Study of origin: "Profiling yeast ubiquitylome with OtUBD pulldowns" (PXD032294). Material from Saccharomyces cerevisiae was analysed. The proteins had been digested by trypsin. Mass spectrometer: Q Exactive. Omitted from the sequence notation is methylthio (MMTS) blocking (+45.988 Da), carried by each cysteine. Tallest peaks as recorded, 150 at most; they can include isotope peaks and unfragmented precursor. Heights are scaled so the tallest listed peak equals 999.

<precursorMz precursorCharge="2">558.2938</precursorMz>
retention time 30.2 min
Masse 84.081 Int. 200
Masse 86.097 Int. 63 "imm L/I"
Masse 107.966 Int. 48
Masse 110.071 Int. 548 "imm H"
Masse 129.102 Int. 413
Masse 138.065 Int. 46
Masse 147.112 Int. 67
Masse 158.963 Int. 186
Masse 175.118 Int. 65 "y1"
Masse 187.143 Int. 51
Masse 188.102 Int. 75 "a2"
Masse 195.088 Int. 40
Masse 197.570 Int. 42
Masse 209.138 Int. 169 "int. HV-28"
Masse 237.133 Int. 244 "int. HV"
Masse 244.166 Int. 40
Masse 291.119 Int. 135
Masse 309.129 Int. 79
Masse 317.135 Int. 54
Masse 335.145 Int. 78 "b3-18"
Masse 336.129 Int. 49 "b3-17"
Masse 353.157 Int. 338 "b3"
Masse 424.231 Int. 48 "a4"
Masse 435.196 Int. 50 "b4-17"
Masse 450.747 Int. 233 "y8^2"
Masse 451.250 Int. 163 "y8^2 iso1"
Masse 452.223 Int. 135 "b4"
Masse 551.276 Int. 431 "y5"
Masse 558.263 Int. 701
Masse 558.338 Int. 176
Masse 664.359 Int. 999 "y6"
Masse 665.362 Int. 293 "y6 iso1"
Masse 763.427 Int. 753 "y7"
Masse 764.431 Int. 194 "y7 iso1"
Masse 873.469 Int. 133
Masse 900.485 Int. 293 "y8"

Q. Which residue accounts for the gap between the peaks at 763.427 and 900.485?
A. With a residue mass of 137.059, histidine (H) matches the gap of 137.058.

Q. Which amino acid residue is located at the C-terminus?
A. Arginine [R].

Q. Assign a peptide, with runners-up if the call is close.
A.
* NTHVISTTSR | 0.99